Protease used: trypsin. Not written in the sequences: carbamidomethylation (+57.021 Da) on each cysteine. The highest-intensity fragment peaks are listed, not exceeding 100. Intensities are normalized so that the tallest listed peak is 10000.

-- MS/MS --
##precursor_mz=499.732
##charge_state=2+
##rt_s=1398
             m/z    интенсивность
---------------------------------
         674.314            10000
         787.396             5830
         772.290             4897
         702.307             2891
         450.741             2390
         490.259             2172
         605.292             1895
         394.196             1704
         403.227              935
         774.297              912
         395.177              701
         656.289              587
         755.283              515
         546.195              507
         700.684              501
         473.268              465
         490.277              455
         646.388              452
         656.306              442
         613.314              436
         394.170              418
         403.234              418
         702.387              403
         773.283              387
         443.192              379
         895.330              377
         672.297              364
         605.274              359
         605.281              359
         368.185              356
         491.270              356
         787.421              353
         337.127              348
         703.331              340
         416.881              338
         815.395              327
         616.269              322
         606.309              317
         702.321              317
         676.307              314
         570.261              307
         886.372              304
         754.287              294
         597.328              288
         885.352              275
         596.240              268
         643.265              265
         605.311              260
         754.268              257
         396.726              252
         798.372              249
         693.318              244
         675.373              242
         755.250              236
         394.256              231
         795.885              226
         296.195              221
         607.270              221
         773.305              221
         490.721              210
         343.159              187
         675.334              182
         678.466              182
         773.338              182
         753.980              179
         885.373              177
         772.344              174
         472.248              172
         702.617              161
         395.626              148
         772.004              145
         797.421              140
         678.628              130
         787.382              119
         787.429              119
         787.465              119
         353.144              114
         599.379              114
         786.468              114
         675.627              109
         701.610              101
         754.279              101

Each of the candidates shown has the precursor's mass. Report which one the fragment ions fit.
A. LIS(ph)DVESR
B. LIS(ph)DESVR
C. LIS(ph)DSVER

Select C (LIS(ph)DSVER). b and y ions matched in the spectrum: 6 for A, 6 for B and 8 for C.

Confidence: high
Fragment ions: b3-H3PO4 = 296.20, b3 = 394.17, y7-H3PO4(2+) = 394.20, y3 = 403.23, y7(2+) = 443.19, prec-H3PO4(2+) = 450.74, y4-H2O = 472.25, y4 = 490.26, prec-H2O(2+) = 490.72, b5 = 596.24, b6-H3PO4 = 597.33, y5 = 605.29, y6-H3PO4 = 674.31, y6-H2O = 754.28, y6-NH3 = 755.25, y6 = 772.29, y7-H3PO4 = 787.40, y7 = 885.37